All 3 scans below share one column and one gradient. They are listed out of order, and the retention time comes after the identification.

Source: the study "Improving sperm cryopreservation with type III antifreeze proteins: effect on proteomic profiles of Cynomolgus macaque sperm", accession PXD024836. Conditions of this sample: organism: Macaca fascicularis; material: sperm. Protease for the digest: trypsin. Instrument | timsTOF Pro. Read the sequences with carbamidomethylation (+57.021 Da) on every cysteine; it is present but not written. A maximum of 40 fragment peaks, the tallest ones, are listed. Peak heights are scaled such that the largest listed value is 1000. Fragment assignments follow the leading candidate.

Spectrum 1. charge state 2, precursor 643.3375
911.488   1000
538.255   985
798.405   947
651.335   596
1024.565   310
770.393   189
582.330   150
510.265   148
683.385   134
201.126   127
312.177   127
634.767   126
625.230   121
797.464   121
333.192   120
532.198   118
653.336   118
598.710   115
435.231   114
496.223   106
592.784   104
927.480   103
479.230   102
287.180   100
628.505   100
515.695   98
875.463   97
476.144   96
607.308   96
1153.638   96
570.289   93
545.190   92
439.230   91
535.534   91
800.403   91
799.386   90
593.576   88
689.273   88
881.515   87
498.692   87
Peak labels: 538.255 -> b5, 651.335 -> b6, 798.405 -> b7, 911.488 -> b8, 1024.565 -> b9
Putative peptide: DLTHAIFILEN
ID confidence: 0.99
tR = 71.3 min

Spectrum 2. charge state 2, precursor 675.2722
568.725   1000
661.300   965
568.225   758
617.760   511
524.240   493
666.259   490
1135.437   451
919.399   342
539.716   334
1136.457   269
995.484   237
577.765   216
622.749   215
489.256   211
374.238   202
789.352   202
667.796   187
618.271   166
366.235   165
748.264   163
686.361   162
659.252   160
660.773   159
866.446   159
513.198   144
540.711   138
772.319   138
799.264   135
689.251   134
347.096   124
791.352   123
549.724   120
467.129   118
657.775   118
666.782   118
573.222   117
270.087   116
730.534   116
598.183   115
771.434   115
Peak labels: 524.240 -> y4, 661.300 -> y5, 789.352 -> y6, 539.716 -> y8^2, 1135.437 -> y9, 568.225 -> y9^2, 617.760 -> y10^2, 689.251 -> b6, 772.319 -> y6-NH3, 666.259 -> parent-H2O^2, 347.096 -> int(GCE), 568.725 -> y9^2+i
Putative peptide: DVGCEQHGEYR
ID confidence: 0.99
tR = 17.9 min

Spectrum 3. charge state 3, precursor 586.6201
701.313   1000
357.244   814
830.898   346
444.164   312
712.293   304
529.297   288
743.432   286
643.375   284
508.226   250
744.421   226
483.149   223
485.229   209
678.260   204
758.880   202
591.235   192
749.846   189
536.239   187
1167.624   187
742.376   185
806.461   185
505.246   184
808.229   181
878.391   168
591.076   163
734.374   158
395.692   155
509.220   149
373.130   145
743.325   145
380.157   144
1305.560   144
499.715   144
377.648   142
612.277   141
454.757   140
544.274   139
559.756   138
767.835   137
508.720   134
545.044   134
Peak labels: 357.244 -> y3, 529.297 -> y5, 743.432 -> y7, 1167.624 -> y11, 758.880 -> y14^2, 830.898 -> y16^2, 444.164 -> b5, 591.235 -> b6, 678.260 -> b7, 878.391 -> b9, 508.226 -> b10^2, 701.313 -> b14^2, 749.846 -> b15^2
Putative peptide: PGSSDFSLSHTLGDPIK
ID confidence: 0.99
tR = 49.2 min